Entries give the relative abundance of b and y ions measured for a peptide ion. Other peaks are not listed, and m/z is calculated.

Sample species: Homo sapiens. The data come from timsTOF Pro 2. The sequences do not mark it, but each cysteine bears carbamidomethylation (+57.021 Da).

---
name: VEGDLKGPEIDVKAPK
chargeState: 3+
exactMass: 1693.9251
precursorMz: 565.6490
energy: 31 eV
masses: [229.118, 244.166, 271.687, 286.140, 315.203, 401.167, 527.301, 542.366, 577.290, 591.348, 642.346, 647.890, 657.393, 690.872, 699.367, 705.404, 726.391, 733.914, 770.477, 774.917, 796.420, 798.436, 899.520, 925.463, 996.572, 1038.547, 1053.594, 1153.573, 1181.689]
heights: [72, 63, 32, 39, 11, 27, 42, 66, 14, 39, 38, 56, 41, 31, 25, 100, 41, 99, 49, 25, 15, 55, 12, 19, 4, 26, 32, 16, 28]
annotation: ["b2", "y2", "y5 2+", "b3", "y3", "b4", "y10 2+", "y5", "b11 2+", "y11 2+", "b6", "y12 2+", "y6", "b13 2+", "b7", "y13 2+", "b14 2+", "y14 2+", "y7", "b15 2+", "b8", "y15 2+", "y8", "b9", "y9", "b10", "y10", "b11", "y11"]

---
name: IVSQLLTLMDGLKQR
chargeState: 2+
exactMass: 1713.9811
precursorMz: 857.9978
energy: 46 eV
masses: [213.160, 303.178, 428.250, 431.272, 541.334, 601.378, 654.419, 716.405, 755.466, 847.445, 868.550, 960.530, 999.591, 1061.577, 1171.639, 1174.661, 1287.745, 1415.804, 1502.836]
heights: [60, 47, 25, 36, 71, 62, 41, 55, 38, 95, 19, 67, 31, 100, 10, 54, 41, 14, 12]
annotation: ["b2", "y2", "b4", "y3", "b5", "y5", "b6", "y6", "b7", "y7", "b8", "y8", "b9", "y9", "b11", "y10", "y11", "y12", "y13"]

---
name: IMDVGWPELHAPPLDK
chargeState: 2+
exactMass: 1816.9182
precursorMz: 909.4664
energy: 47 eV
masses: [245.132, 262.140, 360.159, 459.227, 472.277, 516.249, 569.329, 640.366, 702.328, 777.425, 799.381, 890.509, 1019.552, 1041.507, 1116.605, 1178.566, 1249.603, 1302.684, 1346.656, 1359.706, 1443.709, 1458.774, 1573.801]
heights: [21, 33, 35, 23, 30, 20, 100, 30, 26, 19, 20, 30, 24, 17, 24, 21, 25, 19, 17, 10, 17, 12, 15]
annotation: ["b2", "y2", "b3", "b4", "y4", "b5", "y5", "y6", "b6", "y7", "b7", "y8", "y9", "b9", "y10", "b10", "b11", "y11", "b12", "y12", "b13", "y13", "y14"]

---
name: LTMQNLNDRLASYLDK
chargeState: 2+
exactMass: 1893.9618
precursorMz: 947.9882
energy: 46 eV
masses: [375.224, 538.287, 625.319, 930.435, 965.541, 1194.611]
heights: [58, 100, 36, 27, 54, 45]
annotation: ["y3", "y4", "y5", "b8", "y8", "y10"]

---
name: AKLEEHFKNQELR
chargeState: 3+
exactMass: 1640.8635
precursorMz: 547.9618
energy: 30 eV
masses: [288.203, 313.223, 354.687, 394.225, 417.246, 428.222, 467.759, 492.269, 536.288, 545.304, 549.291, 571.309, 600.810, 613.320, 659.347, 665.331, 677.841, 708.367, 721.873, 785.920, 787.442, 855.436, 934.510, 983.531, 1071.569, 1329.655]
heights: [8, 10, 13, 16, 4, 15, 10, 8, 17, 11, 10, 7, 21, 12, 20, 48, 11, 6, 100, 13, 23, 13, 9, 6, 7, 5]
annotation: ["y2", "b3", "b6 2+", "y6 2+", "y3", "b7 2+", "y7 2+", "b8 2+", "y8 2+", "y4", "b9 2+", "b5", "y9 2+", "b10 2+", "y5", "y10 2+", "b11 2+", "b6", "y11 2+", "y12 2+", "y6", "b7", "y7", "b8", "y8", "y10"]

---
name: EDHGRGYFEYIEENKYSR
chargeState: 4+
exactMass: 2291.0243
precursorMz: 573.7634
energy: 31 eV
masses: [262.151, 277.158, 334.180, 382.136, 398.701, 425.214, 439.157, 463.222, 481.709, 519.764, 546.231, 553.309, 595.258, 601.296, 627.762, 652.280, 665.817, 667.352, 684.304, 739.352, 748.826, 796.395, 813.347, 815.343, 849.394, 870.368, 925.437, 927.444, 934.416, 962.411, 1015.948, 1038.521, 1091.454, 1201.585, 1254.517, 1496.644]
heights: [13, 13, 19, 11, 14, 44, 4, 11, 24, 12, 29, 20, 7, 13, 100, 8, 14, 19, 12, 7, 17, 25, 9, 15, 7, 11, 26, 13, 7, 8, 11, 15, 13, 6, 7, 9]
annotation: ["y2", "y4 2+", "y5 2+", "b3", "y6 2+", "y3", "b4", "y7 2+", "b8 2+", "y8 2+", "b9 2+", "y4", "b5", "y9 2+", "b10 2+", "b6", "y10 2+", "y5", "b11 2+", "y11 2+", "b12 2+", "y6", "b13 2+", "b7", "y13 2+", "b14 2+", "y7", "y14 2+", "b15 2+", "b8", "b16 2+", "y8", "b9", "y9", "b10", "b12"]